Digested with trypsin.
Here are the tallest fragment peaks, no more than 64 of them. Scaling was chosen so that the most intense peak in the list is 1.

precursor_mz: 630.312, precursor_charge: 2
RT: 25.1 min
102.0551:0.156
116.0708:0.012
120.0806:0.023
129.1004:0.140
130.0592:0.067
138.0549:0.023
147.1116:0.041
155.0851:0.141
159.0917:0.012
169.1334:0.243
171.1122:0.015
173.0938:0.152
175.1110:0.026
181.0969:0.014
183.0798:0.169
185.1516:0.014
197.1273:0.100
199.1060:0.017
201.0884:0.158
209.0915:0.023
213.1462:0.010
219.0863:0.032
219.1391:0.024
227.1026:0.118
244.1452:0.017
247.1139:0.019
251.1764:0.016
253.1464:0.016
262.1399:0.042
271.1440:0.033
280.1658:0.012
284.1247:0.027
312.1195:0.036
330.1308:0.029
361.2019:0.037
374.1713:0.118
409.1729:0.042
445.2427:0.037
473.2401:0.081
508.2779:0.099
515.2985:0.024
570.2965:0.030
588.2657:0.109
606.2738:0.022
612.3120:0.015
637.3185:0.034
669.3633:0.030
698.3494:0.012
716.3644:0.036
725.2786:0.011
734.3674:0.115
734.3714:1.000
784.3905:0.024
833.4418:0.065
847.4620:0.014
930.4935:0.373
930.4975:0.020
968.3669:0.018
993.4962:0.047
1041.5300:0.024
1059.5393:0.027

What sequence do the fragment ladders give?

Precursor record: m/z 630.312 | charge 2+ | neutral mass 1258.609 Da.

y ladder, starting at 19.018 for water plus a proton, read from the C-terminus:
y1 147.1116: +128.0938 = K
y2 262.1399: +115.0283 = D
y4 508.2779: +246.1380 = a gap that could be F + V
y5 637.3185: +129.0406 = E
y6 734.3714: +97.0529 = P
y7 833.4418: +99.0704 = V
y8 930.4935: +97.0517 = P
y9 1059.5393: +129.0458 = E
MH+ - last y ion: 200.08 = a gap that could be A + E, or C + P

Reading the b ions from the N-terminus, with a proton (1.007) as the start:
b2 201.0884: +200.0811 = a gap that could be A + E, or C + P
b3 330.1308: +129.0424 = E

Partial sequence: <gap 200.0811>EPVPE<gap 246.1380>DK.

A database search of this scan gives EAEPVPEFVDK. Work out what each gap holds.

200.0811: EA, 200.080 by calculation
246.1380: FV, 246.137 by calculation
Calculated mass 1258.608 Da; observed 1258.609 Da.

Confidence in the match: 0.99
What each peak is:
a(1)	102.0551
imm F	120.0806
y(1)	147.1116
int. PV-CO	169.1334
a(2)	173.0938
b(2)-H2O	183.0798
int. PV	197.1273
int. EP-CO	199.1060
b(2)	201.0884
int. EP-H2O	209.0915
int. EP	227.1026
y(2)	262.1399
b(3)-H2O	312.1195
b(3)	330.1308
int. PEF	374.1713
b(4)-H2O	409.1729
int. VPEF	473.2401
y(4)	508.2779
int. PVPEF	570.2965
int. PEFVD	588.2657
y(5)	637.3185
int. PVPEFV	669.3633
y(6)-H2O	716.3644
y(6)	734.3714
y(7)	833.4418
y(8)	930.4935
y(9)-H2O	1041.5300
y(9)	1059.5393